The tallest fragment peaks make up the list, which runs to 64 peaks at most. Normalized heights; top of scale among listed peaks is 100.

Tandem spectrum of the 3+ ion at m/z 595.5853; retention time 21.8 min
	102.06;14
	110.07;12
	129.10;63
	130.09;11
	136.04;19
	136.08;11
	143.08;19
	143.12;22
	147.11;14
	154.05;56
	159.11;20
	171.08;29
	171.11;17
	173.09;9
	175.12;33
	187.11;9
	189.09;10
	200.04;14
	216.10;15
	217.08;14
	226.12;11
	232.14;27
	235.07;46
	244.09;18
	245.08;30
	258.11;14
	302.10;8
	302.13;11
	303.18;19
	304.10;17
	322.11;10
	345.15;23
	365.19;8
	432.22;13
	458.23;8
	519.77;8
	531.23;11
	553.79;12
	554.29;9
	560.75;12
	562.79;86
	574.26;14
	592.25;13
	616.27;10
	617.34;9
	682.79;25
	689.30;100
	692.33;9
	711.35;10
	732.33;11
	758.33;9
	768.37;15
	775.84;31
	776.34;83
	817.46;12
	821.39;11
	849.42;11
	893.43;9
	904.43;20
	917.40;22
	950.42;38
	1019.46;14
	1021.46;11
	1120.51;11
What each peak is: {"175.12": "y1 +R", "232.14": "y2 +G", "303.18": "y3 +A", "432.22": "y4 +E", "592.25": "y5 +C(cam)", "689.30": "y6 +P", "345.15": "y6(2+)", "776.34": "y7 +S", "904.43": "y8 +K", "1019.46": "y9 +D", "1120.51": "y10 +T", "560.75": "y10(2+)", "682.79": "y12(2+) +DE", "775.84": "y14(2+) +SV", "235.07": "b2 +SM(ox)", "322.11": "b3 +S", "758.33": "y7-18", "616.27": "y11-18(2+)", "171.08": "b2-64", "258.11": "b3-64", "304.10": "b3-18", "574.26": "prec-64(3+)", "159.11": "int SV-28", "187.11": "int SV", "189.09": "int TD-28", "217.08": "int TD", "245.08": "int DE", "302.13": "int SVD", "102.06": "Imm-E"}
Proposed peptides:
- SM(ox)SVDETDKSPC(cam)EAGR - 99%
Mods: oxidation on M2 and carbamidomethylation on C12 | Chemical formula: C68H113N21O31S2 | Precursor error: -0.7 ppm | Share of listed intensity explained: 52% | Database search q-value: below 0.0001 | Stretches of unproven order: S1-M2, D5-E6

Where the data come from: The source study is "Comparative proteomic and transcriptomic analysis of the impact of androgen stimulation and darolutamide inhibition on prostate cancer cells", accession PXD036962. The sample was sourced from Homo sapiens. Androgen-sensitive VCaP prostate cancer cells were stimulated with the synthetic androgen R1881 and treated with the AR antagonist darolutamide, and profiled by label-free proteomics at two time points. The study compares protein responses with transcript responses to androgen stimulation and AR inhibition. Sample conditions: strain: VCaP; material: prostate cancer cell line. Protein digestion was performed with trypsin. Spectra were acquired by HCD fragmentation; the instrument was Q Exactive Plus.